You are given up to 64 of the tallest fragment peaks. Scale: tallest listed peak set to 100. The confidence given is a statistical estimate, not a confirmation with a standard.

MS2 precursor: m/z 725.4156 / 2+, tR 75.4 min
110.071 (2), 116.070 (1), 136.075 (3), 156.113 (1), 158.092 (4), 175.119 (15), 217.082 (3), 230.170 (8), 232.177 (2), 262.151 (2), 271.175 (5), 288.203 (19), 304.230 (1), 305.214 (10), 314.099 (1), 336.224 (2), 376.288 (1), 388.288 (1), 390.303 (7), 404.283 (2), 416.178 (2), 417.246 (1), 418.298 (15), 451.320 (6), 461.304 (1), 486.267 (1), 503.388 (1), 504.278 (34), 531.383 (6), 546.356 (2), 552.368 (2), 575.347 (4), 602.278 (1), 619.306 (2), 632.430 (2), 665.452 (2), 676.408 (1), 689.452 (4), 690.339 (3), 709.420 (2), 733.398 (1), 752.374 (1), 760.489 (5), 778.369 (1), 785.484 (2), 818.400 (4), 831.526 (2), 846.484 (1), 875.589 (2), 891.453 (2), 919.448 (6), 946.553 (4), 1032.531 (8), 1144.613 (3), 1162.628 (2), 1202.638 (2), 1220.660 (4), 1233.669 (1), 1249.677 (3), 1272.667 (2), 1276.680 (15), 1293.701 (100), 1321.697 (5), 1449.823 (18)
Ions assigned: 175.119 y1 +R, 288.203 y2 +L, 417.246 y3 +E, 504.278 y4 +S, 619.306 y5 +D, 690.339 y6 +A, 818.400 y8 +GA, 919.448 y9 +T, 1032.531 y10 +I, 418.298 b1 +(+304.21)-L, 531.383 b2 +I, 632.430 b3 +T, 689.452 b4 +G, 760.489 b5 +A, 831.526 b6 +A, 946.553 b7 +D, 1162.628 b9 +SE, 158.092 y1-NH3, 271.175 y2-NH3, 486.267 y4-H2O, 602.278 y5-NH3, 1144.613 b9-H2O, 390.303 a1, 503.388 a2, 1449.823 precursor, 217.082 internal SE, 305.214 whole tag
Putative peptide: (+304.21)-LITGAADSELR
Confidence: very strong
Monoisotopic mass: 1448.8159 Da
Explained intensity: 50%
From protein: WD repeat-containing protein 3 (Wdr3, Q8BHB4)
Residues: 206-216
Neutral mass: 1448.817 Da
Order not fixed by the main ion series: none

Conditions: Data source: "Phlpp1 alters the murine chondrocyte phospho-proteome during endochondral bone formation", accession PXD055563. Sample source (organism): Mus musculus. Peptides were generated by digestion with trypsin. Analysis was carried out on Orbitrap Fusion Lumos.